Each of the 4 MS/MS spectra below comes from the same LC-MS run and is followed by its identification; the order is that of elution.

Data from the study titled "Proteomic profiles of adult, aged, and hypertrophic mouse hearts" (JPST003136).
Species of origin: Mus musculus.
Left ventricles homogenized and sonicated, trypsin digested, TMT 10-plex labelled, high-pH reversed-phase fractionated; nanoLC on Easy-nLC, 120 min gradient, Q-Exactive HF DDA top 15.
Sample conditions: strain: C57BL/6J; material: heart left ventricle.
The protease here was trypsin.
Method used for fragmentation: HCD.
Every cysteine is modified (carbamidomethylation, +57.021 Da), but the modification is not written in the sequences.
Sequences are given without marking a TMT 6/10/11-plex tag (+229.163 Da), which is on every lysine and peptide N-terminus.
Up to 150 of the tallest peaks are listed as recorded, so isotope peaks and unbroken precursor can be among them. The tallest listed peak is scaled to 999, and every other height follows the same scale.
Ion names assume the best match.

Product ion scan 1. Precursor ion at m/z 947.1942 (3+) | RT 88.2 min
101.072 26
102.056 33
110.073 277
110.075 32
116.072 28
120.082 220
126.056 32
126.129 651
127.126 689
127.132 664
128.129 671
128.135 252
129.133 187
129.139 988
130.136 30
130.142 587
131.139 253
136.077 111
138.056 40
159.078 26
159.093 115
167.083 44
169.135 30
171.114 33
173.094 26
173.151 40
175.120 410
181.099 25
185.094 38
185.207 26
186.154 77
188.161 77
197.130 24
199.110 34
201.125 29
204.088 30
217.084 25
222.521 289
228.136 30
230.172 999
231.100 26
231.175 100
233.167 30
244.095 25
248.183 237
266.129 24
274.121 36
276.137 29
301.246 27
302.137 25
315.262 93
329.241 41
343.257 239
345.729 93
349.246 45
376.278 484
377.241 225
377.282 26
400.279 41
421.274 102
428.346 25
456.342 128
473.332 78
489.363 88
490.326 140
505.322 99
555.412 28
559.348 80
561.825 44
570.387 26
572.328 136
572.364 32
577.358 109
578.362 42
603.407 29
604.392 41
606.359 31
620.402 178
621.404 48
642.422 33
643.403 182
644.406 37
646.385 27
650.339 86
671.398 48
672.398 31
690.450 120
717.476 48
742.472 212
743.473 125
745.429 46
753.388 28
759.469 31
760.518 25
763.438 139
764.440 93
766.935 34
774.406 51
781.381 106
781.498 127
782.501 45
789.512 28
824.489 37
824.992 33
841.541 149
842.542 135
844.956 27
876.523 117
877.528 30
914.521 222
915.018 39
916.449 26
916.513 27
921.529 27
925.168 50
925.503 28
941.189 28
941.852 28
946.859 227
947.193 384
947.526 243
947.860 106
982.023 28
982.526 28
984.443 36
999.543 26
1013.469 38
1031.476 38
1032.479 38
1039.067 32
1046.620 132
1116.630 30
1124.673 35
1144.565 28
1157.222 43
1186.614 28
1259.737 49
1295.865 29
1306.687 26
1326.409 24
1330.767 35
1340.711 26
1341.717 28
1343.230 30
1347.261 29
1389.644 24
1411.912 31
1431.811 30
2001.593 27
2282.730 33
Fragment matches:
- 376.278: y1
- 690.450: y4
- 345.729: y4²⁺
- 1046.620: y7
- 1259.737: y9
- 1330.767: y10
- 1431.811: y11
- 766.935: y12²⁺
- 982.023: y16²⁺
- 377.241: b1
- 490.326: b2
- 577.358: b3
- 763.438: b4
- 876.523: b5
- 1306.687: b9
- 916.513: y6-NH3
- 559.348: b3-H2O
- 745.429: b4-H2O
- 349.246: a1
- 941.189: parent-NH3³⁺
- 946.859: parent³⁺
- 302.137: int(TEA)
- 101.072: imm(Q)
- 102.056: imm(E)
- 120.082: imm(F)
- 159.093: imm(W)
- 230.172: intact tag
- 126.129: reporter ion
- 127.126: reporter ion
- 127.132: reporter ion
- 128.129: reporter ion
- 128.135: reporter ion
- 129.133: reporter ion
- 129.139: reporter ion
- 130.136: reporter ion
- 130.142: reporter ion
- 131.139: reporter ion
- 231.175: intact tag iso1
- 377.282: y1 iso1
- 578.362: b3 iso1
- 764.440: b4 iso1
- 877.528: b5 iso1
- 947.193: parent³⁺ iso1
- 947.526: parent³⁺ iso2
- 947.860: parent³⁺ iso3
- 982.526: y16²⁺ iso1
Proposed sequence: FLSWITEAETTANVLQDASRK picked at isotope +1
Confidence: very likely
Modified residues: only the fixed ones
Bonds covered: 12 of 20

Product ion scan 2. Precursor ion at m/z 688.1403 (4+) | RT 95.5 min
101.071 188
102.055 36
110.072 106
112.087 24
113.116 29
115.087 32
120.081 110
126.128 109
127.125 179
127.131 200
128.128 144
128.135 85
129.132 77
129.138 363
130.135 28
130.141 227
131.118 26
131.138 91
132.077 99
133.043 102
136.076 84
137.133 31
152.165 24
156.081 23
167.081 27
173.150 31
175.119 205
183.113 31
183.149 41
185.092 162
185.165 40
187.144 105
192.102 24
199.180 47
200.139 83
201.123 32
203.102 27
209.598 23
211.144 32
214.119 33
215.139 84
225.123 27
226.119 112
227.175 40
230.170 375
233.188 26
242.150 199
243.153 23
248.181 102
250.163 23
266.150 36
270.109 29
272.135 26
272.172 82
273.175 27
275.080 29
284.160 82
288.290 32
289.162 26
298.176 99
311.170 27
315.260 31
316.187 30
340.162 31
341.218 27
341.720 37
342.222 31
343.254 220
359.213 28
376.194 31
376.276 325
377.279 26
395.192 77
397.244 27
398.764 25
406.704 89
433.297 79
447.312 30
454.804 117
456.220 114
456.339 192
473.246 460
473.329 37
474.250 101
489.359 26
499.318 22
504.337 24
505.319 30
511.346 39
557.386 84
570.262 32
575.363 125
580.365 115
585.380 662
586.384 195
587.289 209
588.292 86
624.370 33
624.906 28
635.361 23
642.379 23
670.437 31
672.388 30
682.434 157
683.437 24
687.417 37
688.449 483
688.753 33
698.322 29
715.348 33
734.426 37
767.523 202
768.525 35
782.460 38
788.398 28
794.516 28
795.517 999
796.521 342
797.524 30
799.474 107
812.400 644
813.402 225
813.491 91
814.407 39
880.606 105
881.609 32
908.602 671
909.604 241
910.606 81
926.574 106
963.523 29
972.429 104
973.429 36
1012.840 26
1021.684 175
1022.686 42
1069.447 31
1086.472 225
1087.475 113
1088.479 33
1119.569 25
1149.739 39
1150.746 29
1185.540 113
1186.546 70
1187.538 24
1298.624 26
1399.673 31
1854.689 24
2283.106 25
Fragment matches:
- 175.119: y1
- 289.162: y2
- 376.194: y3
- 473.246: y4
- 587.289: y5
- 715.348: y6
- 812.400: y7
- 406.704: y7²⁺
- 972.429: y8
- 1086.472: y9
- 1185.540: y10
- 1298.624: y11
- 1399.673: y12
- 343.254: b1
- 456.339: b2
- 585.380: b3
- 682.434: b4
- 795.517: b5
- 908.602: b6
- 1021.684: b7
- 1149.739: b8
- 272.135: y2-NH3
- 456.220: y4-NH3
- 570.262: y5-NH3
- 698.322: y6-NH3
- 1069.447: y9-NH3
- 315.260: a1
- 557.386: a3
- 767.523: a5
- 880.606: a6
- 167.081: int(PS-H2O)
- 183.113: int(VT-H2O)
- 183.149: int(PL-CO)
- 185.092: int(PS)
- 187.144: int(TL-CO)
- 199.180: int(LI-CO)
- 201.123: int(VT)
- 203.102: int(TT)
- 211.144: int(PL)
- 214.119: int(VN)
- 215.139: int(TL)
- 226.119: int(PQ)
- 227.175: int(LI)
- 242.150: int(IQ)
- 275.080: int(NC)
- 298.176: int(TTL-H2O)
- 316.187: int(TTL)
- 340.162: int(PQN)
- 341.218: int(IQV)
- 101.071: imm(Q)
- 102.055: imm(E)
- 112.087: imm(R-NH3)
- 133.043: imm(C(cam))
- 230.170: intact tag
- 126.128: reporter ion
- 127.125: reporter ion
- 127.131: reporter ion
- 128.128: reporter ion
- 128.135: reporter ion
- 129.132: reporter ion
- 129.138: reporter ion
- 130.135: reporter ion
- 130.141: reporter ion
- 131.138: reporter ion
- 243.153: int(IQ) iso1
- 474.250: y4 iso1
- 586.384: b3 iso1
- 588.292: y5 iso1
- 683.437: b4 iso1
- 768.525: a5 iso1
- 796.521: b5 iso1
- 797.524: b5 iso2
- 813.402: y7 iso1
- 814.407: y7 iso2
- 881.609: a6 iso1
- 909.604: b6 iso1
- 910.606: b6 iso2
- 973.429: y8 iso1
- 1022.686: b7 iso1
- 1087.475: y9 iso1
- 1088.479: y9 iso2
- 1150.746: b8 iso1
- 1186.546: y10 iso1
Proposed sequence: LLEPLIIQVTTLVNCPQNPSNR picked at isotope +1
Confidence: near certain
Modified residues: only the fixed ones
Bonds covered: 20 of 21

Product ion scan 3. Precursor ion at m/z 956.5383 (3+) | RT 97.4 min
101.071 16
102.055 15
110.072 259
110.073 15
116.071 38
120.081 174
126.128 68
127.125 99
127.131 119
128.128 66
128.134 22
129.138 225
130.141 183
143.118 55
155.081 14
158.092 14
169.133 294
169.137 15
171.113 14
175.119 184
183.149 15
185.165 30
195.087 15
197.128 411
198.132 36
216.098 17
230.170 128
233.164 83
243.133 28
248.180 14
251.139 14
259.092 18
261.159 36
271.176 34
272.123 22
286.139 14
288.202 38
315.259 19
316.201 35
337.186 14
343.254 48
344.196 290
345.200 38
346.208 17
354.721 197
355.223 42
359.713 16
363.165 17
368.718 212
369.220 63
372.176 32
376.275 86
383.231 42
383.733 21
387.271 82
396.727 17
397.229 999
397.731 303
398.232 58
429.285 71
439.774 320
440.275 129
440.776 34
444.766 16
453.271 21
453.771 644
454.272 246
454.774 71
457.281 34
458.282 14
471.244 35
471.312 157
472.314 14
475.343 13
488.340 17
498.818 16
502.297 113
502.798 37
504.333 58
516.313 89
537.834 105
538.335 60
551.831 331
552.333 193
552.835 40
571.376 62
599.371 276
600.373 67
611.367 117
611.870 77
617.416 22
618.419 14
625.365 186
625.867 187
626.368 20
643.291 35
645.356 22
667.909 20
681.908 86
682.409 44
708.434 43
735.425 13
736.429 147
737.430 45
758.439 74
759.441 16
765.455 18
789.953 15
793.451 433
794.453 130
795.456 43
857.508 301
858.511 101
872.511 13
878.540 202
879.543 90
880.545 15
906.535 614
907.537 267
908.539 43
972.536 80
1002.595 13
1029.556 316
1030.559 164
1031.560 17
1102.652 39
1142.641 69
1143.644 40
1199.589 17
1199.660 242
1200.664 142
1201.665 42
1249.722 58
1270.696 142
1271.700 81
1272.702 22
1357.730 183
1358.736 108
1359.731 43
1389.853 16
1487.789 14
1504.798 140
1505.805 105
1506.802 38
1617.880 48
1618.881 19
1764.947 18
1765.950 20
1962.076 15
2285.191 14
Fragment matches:
- 175.119: y1
- 288.202: y2
- 387.271: y3
- 516.313: y4
- 645.356: y5
- 758.439: y6
- 857.508: y7
- 972.536: y8
- 1029.556: y9
- 1142.641: y10
- 1199.660: y11
- 1270.696: y12
- 1357.730: y13
- 1504.798: y14
- 1617.880: y15
- 1764.947: y16
- 343.254: b1
- 471.312: b2
- 599.371: b3
- 736.429: b4
- 368.718: b4²⁺
- 793.451: b5
- 397.229: b5²⁺
- 906.535: b6
- 453.771: b6²⁺
- 502.297: b7²⁺
- 1102.652: b8
- 551.831: b8²⁺
- 1249.722: b9
- 625.365: b9²⁺
- 681.908: b10²⁺
- 158.092: y1-NH3
- 271.176: y2-NH3
- 359.713: b4-H2O²⁺
- 444.766: b6-H2O²⁺
- 789.953: b12-H2O²⁺
- 315.259: a1
- 571.376: a3
- 708.434: a4
- 765.455: a5
- 878.540: a6
- 143.118: int(GI-CO)
- 169.133: int(PV-CO)
- 171.113: int(GI)
- 195.087: int(HG)
- 197.128: int(PV)
- 216.098: int(SAG)
- 233.164: int(FI-CO)
- 243.133: int(LE)
- 259.092: int(EE)
- 261.159: int(FI)
- 272.123: int(GDV)
- 286.139: int(IGD)
- 344.196: int(PVF)
- 363.165: int(FSAG)
- 372.176: int(LEE)
- 457.281: int(IPVF)
- 471.244: int(VLEE)
- 101.071: imm(Q)
- 102.055: imm(E)
- 110.072: imm(H)
- 120.081: imm(F)
- 230.170: intact tag
- 126.128: reporter ion
- 127.125: reporter ion
- 127.131: reporter ion
- 128.128: reporter ion
- 128.134: reporter ion
- 129.138: reporter ion
- 130.141: reporter ion
- 198.132: int(PV) iso1
- 345.200: int(PVF) iso1
- 369.220: b4²⁺ iso1
- 397.731: b5²⁺ iso1
- 398.232: b5²⁺ iso2
- 454.272: b6²⁺ iso1
- 454.774: b6²⁺ iso2
- 458.282: int(IPVF) iso1
- 472.314: b2 iso1
- 502.798: b7²⁺ iso1
- 552.333: b8²⁺ iso1
- 552.835: b8²⁺ iso2
- 600.373: b3 iso1
- 625.867: b9²⁺ iso1
- 626.368: b9²⁺ iso2
- 682.409: b10²⁺ iso1
- 737.430: b4 iso1
- 759.441: y6 iso1
- 794.453: b5 iso1
- 795.456: b5 iso2
- 858.511: y7 iso1
- 879.543: a6 iso1
- 880.545: a6 iso2
- 907.537: b6 iso1
- 908.539: b6 iso2
- 1030.559: y9 iso1
- 1031.560: y9 iso2
- 1143.644: y10 iso1
- 1200.664: y11 iso1
- 1201.665: y11 iso2
- 1271.700: y12 iso1
- 1272.702: y12 iso2
- 1358.736: y13 iso1
- 1359.731: y13 iso2
- 1505.805: y14 iso1
- 1506.802: y14 iso2
- 1618.881: y15 iso1
- 1765.950: y16 iso1
Proposed sequence: LQQHGIPVFIFSAGIGDVLEEVIR picked at isotope +1
Confidence: near certain
Modified residues: only the fixed ones
Bonds covered: 23 of 23

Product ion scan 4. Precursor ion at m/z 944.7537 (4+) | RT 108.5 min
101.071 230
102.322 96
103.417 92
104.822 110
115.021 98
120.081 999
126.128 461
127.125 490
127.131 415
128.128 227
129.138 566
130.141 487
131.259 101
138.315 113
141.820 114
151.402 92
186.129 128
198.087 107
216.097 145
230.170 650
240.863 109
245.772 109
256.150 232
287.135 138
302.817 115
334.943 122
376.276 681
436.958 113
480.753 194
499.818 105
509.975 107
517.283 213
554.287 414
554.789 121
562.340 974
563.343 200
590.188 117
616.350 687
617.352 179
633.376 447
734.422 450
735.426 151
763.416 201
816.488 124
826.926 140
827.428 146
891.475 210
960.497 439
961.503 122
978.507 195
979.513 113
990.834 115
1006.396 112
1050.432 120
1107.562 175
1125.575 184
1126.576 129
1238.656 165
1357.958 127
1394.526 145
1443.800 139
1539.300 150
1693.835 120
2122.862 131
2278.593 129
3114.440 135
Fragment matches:
- 376.276: y1
- 562.340: y3
- 633.376: y4
- 734.422: y5
- 517.283: b3
- 616.350: b4
- 763.416: b5
- 891.475: b6
- 978.507: b7
- 1125.575: b8
- 1238.656: b9
- 960.497: b7-H2O
- 1107.562: b8-H2O
- 735.426: a5
- 198.087: int(QS-H2O)
- 216.097: int(QS)
- 287.135: int(SQA)
- 101.071: imm(Q)
- 120.081: imm(F)
- 230.170: intact tag
- 126.128: reporter ion
- 127.125: reporter ion
- 127.131: reporter ion
- 128.128: reporter ion
- 129.138: reporter ion
- 130.141: reporter ion
- 563.343: y3 iso1
- 617.352: b4 iso1
- 961.503: b7-H2O iso1
- 979.513: b7 iso1
- 1126.576: b8 iso1
Proposed sequence: ASEVFQSFLQSQAFIESSILQADTALTAGEK picked at isotope +1
Confidence: very likely
Modified residues: only the fixed ones
Bonds covered: 11 of 30